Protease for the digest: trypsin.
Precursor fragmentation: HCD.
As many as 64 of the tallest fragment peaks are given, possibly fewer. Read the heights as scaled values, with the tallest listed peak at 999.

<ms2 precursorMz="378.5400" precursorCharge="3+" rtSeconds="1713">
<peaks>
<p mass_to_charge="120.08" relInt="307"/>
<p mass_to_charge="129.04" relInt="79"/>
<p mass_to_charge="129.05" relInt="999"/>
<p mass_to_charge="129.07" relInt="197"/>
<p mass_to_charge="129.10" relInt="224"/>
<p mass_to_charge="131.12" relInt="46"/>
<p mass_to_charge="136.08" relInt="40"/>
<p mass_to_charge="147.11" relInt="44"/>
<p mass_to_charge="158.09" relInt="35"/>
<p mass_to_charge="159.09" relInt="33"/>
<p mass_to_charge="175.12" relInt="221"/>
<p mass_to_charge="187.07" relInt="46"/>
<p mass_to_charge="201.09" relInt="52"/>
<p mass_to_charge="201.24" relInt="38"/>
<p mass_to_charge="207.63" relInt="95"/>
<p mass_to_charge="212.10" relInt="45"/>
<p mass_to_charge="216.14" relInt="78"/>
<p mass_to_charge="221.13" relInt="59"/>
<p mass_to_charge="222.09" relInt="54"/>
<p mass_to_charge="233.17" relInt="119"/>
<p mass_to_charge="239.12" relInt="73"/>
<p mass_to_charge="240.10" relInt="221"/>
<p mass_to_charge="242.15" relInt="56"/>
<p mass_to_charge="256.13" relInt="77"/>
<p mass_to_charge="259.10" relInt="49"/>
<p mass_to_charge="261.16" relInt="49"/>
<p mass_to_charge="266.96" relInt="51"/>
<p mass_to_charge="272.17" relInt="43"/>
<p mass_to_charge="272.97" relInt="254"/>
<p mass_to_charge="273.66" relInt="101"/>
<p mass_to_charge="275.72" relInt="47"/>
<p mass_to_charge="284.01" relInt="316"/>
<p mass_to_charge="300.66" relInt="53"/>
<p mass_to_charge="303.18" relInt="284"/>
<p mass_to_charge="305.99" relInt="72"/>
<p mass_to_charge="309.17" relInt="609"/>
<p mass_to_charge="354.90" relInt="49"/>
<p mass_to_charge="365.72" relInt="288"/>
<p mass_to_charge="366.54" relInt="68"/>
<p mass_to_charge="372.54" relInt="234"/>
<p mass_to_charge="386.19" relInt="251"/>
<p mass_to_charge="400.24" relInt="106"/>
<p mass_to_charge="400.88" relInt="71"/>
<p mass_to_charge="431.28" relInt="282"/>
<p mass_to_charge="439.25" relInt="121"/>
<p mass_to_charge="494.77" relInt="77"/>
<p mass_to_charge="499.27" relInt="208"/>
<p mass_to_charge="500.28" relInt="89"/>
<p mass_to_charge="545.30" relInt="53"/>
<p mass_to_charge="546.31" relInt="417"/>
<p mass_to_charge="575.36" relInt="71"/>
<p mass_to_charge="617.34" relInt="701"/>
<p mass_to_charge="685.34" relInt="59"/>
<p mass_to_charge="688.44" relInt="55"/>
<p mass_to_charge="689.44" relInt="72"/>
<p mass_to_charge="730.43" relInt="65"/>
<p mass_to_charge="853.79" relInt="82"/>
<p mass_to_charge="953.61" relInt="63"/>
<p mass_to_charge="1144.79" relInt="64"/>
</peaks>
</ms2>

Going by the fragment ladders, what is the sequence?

The neutral mass is 1132.598 Da for the 3+ precursor at m/z 378.5400.

y ions, from the C-terminus, starting at water plus a proton (19.018):
y1 175.12: +156.10 = R
y2 303.18: +128.06 = Q
y3 431.28: +128.10 = K
y4 546.31: +115.03 = D
y5 617.34: +71.03 = A
y6 730.43: +113.09 = L/I
End of the y ladder to MH+: 403.18 = residues left unassigned

So far the sequence reads {403.18}LADKQR, with masses in place of the unread parts. Read L as L or I.

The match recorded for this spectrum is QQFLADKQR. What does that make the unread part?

403.18: QQF, 403.186 by calculation
Total: 1132.599 Da calculated, 1132.598 Da from the precursor.

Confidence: 90%
Labelled peaks: y(1) (175.12), y(2) (303.18), y(3) (431.28), y(3)^2+ (216.14), y(4) (546.31), y(4)^2+ (273.66), y(5) (617.34), y(5)^2+ (309.17), y(6) (730.43), y(6)^2+ (365.72), y(7)^2+ (439.25), y(1)-NH3 (158.09), y(3)-NH3^2+ (207.63), y(5)-NH3^2+ (300.66), y(8)-NH3^2+ (494.77), b(2)-H2O (239.12), b(2)-NH3 (240.10), b(3)-H2O (386.19), b(4)-H2O (499.27), b(6)-H2O (685.34), precursor-H2O^3+ (372.54), int. AD (187.07), int. FL-CO (233.17), int. FL (261.16), immonium F (120.08)